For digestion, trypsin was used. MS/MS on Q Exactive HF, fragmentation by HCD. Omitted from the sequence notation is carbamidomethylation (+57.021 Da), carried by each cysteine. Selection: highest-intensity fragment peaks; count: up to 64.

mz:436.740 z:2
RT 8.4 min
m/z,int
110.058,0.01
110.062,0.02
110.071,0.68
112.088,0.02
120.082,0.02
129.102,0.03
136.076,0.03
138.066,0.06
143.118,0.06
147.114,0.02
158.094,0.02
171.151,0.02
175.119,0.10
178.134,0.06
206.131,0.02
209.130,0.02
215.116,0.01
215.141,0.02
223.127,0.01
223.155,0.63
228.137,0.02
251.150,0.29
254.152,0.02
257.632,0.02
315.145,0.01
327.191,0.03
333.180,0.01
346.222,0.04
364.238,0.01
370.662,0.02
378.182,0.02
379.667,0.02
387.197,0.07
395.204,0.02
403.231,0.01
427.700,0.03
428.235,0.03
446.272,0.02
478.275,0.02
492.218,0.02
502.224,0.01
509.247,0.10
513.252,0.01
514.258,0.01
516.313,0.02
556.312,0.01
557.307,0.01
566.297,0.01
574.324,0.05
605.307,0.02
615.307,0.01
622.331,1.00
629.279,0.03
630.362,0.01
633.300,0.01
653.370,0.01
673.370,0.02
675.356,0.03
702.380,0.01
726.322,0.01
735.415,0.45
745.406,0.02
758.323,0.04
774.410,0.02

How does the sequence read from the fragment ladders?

The uncharged mass of the precursor at m/z 436.740 (2+) is 871.465 Da.

Here is the y series, read from the C-terminus and starting from water plus a proton (19.018):
y1 175.119: +156.101 = R
y3 395.204: +220.085 = tentatively G + Y, order unknown
y4 509.247: +114.043 = N
y5 622.331: +113.084 = L/I
y6 735.415: +113.084 = L/I
MH+ - last y ion: 137.06 = H

b fragments, read from the N-terminus, starting with one proton (1.007):
b2 251.150: +250.143 = tentatively H + L/I, order unknown
b3 364.238: +113.088 = L/I
b4 478.275: +114.037 = N
What is left from the last b ion to MH+ less water: 376.19 = an unresolved gap

These steps get as far as HLLN<gap 220.085>R, leaving the gaps open. Any L could be I.

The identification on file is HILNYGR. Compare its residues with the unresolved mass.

The gap of 220.085 is YG, calculated 220.085.
Its calculated mass is 871.466 Da, and the precursor gives 871.465.

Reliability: 0.98
Peaks accounted for: 110.071 is Imm-H, 112.088 is Imm-R-NH3, 136.076 is Imm-Y, 158.094 is y1-NH3, 175.119 is y1, 215.116 is y2-NH3, 223.155 is a2, 251.150 is b2, 346.222 is b3-H2O, 364.238 is b3, 378.182 is y3-NH3, 395.204 is y3, 478.275 is b4, 492.218 is y4-NH3, 509.247 is y4, 605.307 is y5-NH3, 622.331 is y5, 735.415 is y6